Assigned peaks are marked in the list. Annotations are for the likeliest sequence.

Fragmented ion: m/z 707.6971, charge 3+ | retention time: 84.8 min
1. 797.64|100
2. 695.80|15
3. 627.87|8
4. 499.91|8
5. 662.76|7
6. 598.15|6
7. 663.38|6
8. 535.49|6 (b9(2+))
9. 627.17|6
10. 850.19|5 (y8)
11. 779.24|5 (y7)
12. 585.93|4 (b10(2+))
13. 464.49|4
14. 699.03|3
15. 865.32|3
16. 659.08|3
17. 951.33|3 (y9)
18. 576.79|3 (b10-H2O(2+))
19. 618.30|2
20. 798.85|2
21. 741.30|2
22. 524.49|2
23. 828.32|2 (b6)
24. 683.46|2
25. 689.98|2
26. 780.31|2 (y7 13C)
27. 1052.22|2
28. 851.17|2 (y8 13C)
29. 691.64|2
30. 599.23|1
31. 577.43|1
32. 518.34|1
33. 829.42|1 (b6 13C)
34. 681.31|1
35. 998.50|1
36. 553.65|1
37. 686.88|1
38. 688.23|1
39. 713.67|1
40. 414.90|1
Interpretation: (tmt)-VLSVAEVAATTAT(ph)PDGGPR (highly likely, 85%)
Formula: C85[13C]4H151N23[15N]O33P
Calculated mass: 2120.0718 Da
Precursor mass error: -1.1 ppm
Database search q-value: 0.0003
Source protein: N-alpha-acetyltransferase 30 (NAA30, Q147X3)
Precursor neutral mass: 2120.069 Da
Stretches of unproven order: V1-E6, V7-A9, T13-R19

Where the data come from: Sample from Homo sapiens. Recorded for this sample: strain: HEK293T; material: cells; extract: phosphopeptide enrichment (Fe-NTA); fraction: 5. The protease here was trypsin. Instrument = Orbitrap Fusion Lumos; fragmentation = CID. The fragment scans are low resolution (about ±0.5 m/z).